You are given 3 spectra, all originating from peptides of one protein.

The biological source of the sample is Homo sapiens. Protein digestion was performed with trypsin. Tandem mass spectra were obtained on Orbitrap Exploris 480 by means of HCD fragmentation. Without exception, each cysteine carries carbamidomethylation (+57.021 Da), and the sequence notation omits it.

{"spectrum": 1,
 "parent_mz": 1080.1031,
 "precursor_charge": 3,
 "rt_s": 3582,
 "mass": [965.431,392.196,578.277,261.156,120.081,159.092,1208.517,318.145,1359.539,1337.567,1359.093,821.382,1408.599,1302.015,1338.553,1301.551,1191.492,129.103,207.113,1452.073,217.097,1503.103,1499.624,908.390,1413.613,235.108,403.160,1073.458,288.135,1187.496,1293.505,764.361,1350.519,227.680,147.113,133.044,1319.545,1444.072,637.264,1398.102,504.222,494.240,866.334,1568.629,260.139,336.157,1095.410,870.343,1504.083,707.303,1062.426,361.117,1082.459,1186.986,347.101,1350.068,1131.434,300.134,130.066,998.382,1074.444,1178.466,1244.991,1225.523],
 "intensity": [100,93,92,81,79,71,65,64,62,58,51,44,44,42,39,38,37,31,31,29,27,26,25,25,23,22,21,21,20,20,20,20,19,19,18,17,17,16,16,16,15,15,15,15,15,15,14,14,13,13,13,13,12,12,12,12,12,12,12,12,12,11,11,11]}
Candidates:
#1 FSTWDNDNDKFEGNCAEQDGSGWWMNK [almost certain]
Fragment ions: {"120.081": "imm(F)", "129.103": "y_1-H2O", "133.044": "imm(C(cam))", "147.113": "y_1", "159.092": "imm(W)", "207.113": "a_2", "217.097": "b_2-H2O", "235.108": "b_2", "260.139": "TW-CO internal", "261.156": "y_2", "288.135": "TW internal", "318.145": "b_3-H2O", "336.157": "b_3", "361.117": "CAE internal", "392.196": "y_3", "403.160": "TWD internal", "504.222": "b_4-H2O", "578.277": "y_4", "637.264": "b_5", "764.361": "y_5", "821.382": "y_6", "866.334": "b_7", "870.343": "y_15++", "965.431": "y_8", "1074.444": "precursor-NH3+++", "1095.410": "b_9", "1178.466": "y_20-NH3++", "1186.986": "y_20++", "1187.496": "y_20++ isotope", "1191.492": "y_10-NH3", "1208.517": "y_10", "1319.545": "y_11-H2O", "1337.567": "y_11", "1350.519": "y_23-NH3++", "1408.599": "y_12", "1452.073": "y_24++", "1499.624": "b_12", "1568.629": "y_13"}

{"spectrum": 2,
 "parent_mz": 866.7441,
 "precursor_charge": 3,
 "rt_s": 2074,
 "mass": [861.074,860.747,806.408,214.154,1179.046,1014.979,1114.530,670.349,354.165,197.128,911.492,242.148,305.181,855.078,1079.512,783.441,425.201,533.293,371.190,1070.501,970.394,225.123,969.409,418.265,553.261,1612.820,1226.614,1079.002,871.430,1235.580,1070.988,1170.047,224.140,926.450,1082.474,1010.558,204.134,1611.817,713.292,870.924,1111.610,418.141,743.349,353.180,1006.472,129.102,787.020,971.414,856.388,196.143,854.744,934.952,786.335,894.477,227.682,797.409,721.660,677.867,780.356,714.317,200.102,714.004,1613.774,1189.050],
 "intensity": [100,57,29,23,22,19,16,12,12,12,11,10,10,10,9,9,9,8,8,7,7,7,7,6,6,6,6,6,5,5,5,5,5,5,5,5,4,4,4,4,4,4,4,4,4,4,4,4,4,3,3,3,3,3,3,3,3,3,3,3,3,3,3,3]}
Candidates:
#1 QLEAQCQEPCKDTVQIHDITGK [almost certain]
Fragment ions: {"129.102": "y_1-H2O", "200.102": "AQ internal", "204.134": "y_2", "214.154": "a_2", "224.140": "b_2-H2O", "225.123": "b_2-NH3", "242.148": "b_2", "305.181": "y_3", "353.180": "b_3-H2O", "354.165": "b_3-NH3", "371.190": "b_3", "418.141": "CQE internal", "418.265": "y_4", "425.201": "b_4-NH3", "533.293": "y_5", "553.261": "b_5-NH3", "670.349": "y_6", "677.867": "y_12++", "713.292": "b_6-NH3", "743.349": "y_19+++", "783.441": "y_7", "786.335": "b_13-NH3++", "797.409": "y_14-H2O++", "806.408": "y_14++", "860.747": "precursor-H2O+++", "861.074": "precursor-NH3+++", "870.924": "y_15++", "871.430": "y_15++ isotope", "894.477": "y_8-NH3", "911.492": "y_8", "926.450": "y_16-NH3++", "934.952": "y_16++", "969.409": "b_8-H2O", "970.394": "b_8-NH3", "1006.472": "y_17-NH3++", "1010.558": "y_9", "1014.979": "y_17++", "1070.501": "y_18-NH3++", "1079.002": "y_18++", "1079.512": "y_18++ isotope", "1082.474": "b_18-NH3++", "1111.610": "y_10", "1114.530": "y_19++", "1170.047": "y_20-H2O++", "1179.046": "y_20++", "1189.050": "b_20-H2O++", "1226.614": "y_11", "1235.580": "y_21++", "1611.817": "y_14", "1612.820": "y_14 isotope"}

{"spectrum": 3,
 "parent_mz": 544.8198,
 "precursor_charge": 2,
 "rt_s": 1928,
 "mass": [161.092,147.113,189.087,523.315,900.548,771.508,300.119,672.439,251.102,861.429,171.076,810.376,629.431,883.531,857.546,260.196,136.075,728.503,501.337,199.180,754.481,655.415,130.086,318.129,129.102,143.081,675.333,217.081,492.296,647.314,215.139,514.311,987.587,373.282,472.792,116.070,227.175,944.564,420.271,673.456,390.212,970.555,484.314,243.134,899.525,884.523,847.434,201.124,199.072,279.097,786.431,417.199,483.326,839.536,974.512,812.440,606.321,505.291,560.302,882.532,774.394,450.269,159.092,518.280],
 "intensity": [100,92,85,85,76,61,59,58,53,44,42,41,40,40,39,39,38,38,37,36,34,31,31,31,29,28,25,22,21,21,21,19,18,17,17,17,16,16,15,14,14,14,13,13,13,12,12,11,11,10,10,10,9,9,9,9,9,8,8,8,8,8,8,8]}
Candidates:
#1 TSEVK[Carbamyl]QLIK [highly likely]
Fragment ions: {"129.102": "y_1-H2O", "130.086": "y_1-NH3", "147.113": "y_1", "161.092": "a_2", "171.076": "b_2-H2O", "189.087": "b_2", "199.072": "SE-H2O internal", "199.180": "LI-CO internal", "217.081": "SE internal", "227.175": "LI internal", "260.196": "y_2", "300.119": "b_3-H2O", "318.129": "b_3", "373.282": "y_3", "417.199": "b_4", "483.326": "y_4-H2O", "484.314": "y_4-NH3", "501.337": "y_4", "655.415": "y_5-NH3", "672.439": "y_5", "754.481": "y_6-NH3", "771.508": "y_6", "882.532": "y_7-H2O", "883.531": "y_7-NH3", "900.548": "y_7", "970.555": "y_8-NH3", "987.587": "y_8"}

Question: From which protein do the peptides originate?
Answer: Fibrinogen gamma chain (FGG, P02679).

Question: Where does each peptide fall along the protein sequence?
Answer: TSEVKQLIK (80-88), QLEAQCQEPCKDTVQIHDITGK (156-177), FSTWDNDNDKFEGNCAEQDGSGWWMNK (338-364).

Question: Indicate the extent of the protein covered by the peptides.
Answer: 13% (58 of 453 residues).